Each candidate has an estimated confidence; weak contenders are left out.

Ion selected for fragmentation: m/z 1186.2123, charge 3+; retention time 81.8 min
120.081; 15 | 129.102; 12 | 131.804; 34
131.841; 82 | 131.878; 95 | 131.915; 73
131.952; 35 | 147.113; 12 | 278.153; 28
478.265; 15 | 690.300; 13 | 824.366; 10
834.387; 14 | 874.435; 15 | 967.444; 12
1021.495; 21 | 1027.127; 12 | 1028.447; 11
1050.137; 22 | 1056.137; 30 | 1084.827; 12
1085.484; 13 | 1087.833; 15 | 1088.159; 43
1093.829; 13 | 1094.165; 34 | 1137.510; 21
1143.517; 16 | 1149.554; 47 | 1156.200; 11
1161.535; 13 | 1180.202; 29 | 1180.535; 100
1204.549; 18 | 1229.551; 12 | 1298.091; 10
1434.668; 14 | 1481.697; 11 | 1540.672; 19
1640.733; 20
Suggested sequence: FRC[+57.0215]PEALFQPSFLGMESC[+57.0215]GIHETTFNSIMK with a sodium ion in place of a proton (+21.982 Da) (unlocalised), probability 40%
Precursor neutral mass: 3555.615 Da
Assignments: imm. F (120.081), y1-H2O (129.102), y1 (147.113), y2 (278.153), y4 (478.265), b5 (690.300), b7 (874.435), b8 (1021.495), b9 (1149.554), precursor-H2O+++ (1180.202), precursor-NH3+++ (1180.535), y21++ (1204.549), y10 (1229.551)

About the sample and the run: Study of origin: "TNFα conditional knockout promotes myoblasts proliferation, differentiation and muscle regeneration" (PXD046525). The sample was prepared from Mus musculus. Experimental condition: material: primary myoblasts; genotype: floxed control (Tnf flox); time: 2 days differentiation; extract: nuclear protein fraction. Protease: trypsin. Instrument and fragmentation method: Orbitrap Exploris 480, HCD.